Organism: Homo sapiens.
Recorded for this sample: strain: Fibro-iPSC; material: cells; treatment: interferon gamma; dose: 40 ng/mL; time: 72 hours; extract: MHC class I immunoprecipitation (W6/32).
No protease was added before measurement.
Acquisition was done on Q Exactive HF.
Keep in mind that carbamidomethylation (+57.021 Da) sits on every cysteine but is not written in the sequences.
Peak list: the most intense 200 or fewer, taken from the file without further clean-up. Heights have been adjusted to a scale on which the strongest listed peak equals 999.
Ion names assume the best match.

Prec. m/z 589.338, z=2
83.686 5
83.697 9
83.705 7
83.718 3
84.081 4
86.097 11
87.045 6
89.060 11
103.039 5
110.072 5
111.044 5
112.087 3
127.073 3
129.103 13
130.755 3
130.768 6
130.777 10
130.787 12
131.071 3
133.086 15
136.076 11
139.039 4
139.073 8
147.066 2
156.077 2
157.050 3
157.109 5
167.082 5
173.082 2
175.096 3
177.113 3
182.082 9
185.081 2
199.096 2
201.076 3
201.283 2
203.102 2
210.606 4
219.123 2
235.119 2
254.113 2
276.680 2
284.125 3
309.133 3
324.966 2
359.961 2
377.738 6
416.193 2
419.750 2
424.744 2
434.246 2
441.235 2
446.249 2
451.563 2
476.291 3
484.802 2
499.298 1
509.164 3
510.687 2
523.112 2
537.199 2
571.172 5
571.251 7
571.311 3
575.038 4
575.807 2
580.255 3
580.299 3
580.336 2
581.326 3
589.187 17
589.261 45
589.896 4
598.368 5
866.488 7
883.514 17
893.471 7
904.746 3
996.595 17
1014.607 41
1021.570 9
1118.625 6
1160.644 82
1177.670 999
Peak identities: y1 +Y (182.08); y4 +REL (580.30); y7 +ALE (893.47); y8 +K (1021.57); b5 (598.37); b6²⁺ +R (377.74); b7 +E (883.51); b8 +L (996.60); b7-NH3 (866.49); precursor-H2O²⁺ (580.34); precursor (1177.67); K-NH3 immonium (84.08); L/I immonium (86.10); R-NH3 immonium (112.09); Y immonium (136.08)
Interpretation: RKALERELY - 0.90
Modified residues: none
Molecular formula: C52H88N16O15
Cleavages seen: 6 of 8
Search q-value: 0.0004
Protein match: DNA-directed RNA polymerase II subunit RPB1 (POLR2A, P24928)
Taxon: Homo sapiens
Measured neutral mass: 1176.661 Da
Residues the ladder does not order: A3-E5